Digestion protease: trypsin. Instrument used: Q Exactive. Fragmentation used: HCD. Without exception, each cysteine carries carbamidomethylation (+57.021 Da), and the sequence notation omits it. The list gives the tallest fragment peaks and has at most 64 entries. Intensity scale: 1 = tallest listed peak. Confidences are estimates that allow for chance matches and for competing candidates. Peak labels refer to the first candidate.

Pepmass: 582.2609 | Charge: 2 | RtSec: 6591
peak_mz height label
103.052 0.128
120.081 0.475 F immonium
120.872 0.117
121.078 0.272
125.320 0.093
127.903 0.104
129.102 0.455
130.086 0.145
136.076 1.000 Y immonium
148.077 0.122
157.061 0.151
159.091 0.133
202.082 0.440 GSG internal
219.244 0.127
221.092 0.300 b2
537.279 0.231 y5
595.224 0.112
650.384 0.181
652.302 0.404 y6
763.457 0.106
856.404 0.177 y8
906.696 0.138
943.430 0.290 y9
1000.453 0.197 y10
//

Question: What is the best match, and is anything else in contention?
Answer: YGSGFDFSAGR
ID confidence: confident
Other contenders: none

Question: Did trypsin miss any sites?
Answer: No, none.